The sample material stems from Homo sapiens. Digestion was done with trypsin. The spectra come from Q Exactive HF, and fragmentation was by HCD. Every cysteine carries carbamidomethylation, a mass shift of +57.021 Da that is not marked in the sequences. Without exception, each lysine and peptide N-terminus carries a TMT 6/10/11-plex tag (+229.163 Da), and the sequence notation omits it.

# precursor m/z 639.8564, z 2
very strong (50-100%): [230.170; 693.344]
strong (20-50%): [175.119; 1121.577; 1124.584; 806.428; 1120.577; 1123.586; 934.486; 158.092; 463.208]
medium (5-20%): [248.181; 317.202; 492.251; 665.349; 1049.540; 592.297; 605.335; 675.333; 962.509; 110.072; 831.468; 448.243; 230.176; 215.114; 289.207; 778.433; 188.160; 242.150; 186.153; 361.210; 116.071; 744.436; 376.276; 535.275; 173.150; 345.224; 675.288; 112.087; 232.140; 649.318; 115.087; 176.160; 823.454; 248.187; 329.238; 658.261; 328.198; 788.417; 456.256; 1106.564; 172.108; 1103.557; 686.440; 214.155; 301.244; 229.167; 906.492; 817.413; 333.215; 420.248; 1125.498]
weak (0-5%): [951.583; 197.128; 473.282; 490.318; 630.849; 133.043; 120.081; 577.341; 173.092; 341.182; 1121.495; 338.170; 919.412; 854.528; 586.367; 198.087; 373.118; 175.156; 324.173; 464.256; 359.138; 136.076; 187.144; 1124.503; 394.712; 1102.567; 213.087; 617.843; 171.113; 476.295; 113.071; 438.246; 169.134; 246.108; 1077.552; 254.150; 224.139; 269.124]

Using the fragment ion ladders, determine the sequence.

The 2+ precursor at m/z 639.8564 corresponds to a neutral mass of 1277.698 Da.

y series read C-terminus first; origin at water plus a proton (19.018):
y1 175.119: +156.101 = R
y2 232.140: +57.021 = G
y3 345.224: +113.084 = L/I
y4 473.282: +128.058 = Q
y5 586.367: +113.085 = L/I
y7 744.436: +158.069 = maybe A + S, or G + T; order not shown
y8 831.468: +87.032 = S
y9 962.509: +131.041 = M
From the end of the y ladder to the whole peptide (MH+): 316.20 = S with the terminal +229.16

Stepping through the b ions from the N-terminus, beginning from a proton (1.007):
b1 317.202: +316.195 = S with the terminal +229.16
b2 448.243: +131.041 = M
b3 535.275: +87.032 = S
b4 592.297: +57.022 = G
b5 693.344: +101.047 = T
b6 806.428: +113.084 = L/I
b7 934.486: +128.058 = Q
From the final b ion to the whole peptide (MH+ minus water): 326.21 = residues left unassigned

Match: SMSGTIQLGR, calculated mass 1277.696 Da. The mass differences alone cannot distinguish L from I.

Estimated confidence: firm
Matched peaks:
  112.087 R-NH3 immonium
  158.092 y1-NH3
  175.119 y1
  215.114 y2-NH3
  230.170 whole tag
  232.140 y2
  246.108 int. SGT
  289.207 a1
  317.202 b1
  328.198 y3-NH3
  345.224 y3
  420.248 a2
  448.243 b2
  456.256 y4-NH3
  473.282 y4
  535.275 b3
  586.367 y5
  592.297 b4
  630.849 precursor-H2O++
  665.349 a5
  675.333 b5-H2O
  693.344 b5
  744.436 y7
  778.433 a6
  788.417 b6-H2O
  806.428 b6
  831.468 y8
  906.492 a7
  934.486 b7
  962.509 y9
Probably mixed in: MMIPDCQR/2 at m/z 640.31, with y3 463.208, b2 492.251, b3 605.335, y5 675.288, b5 817.413, y7 919.412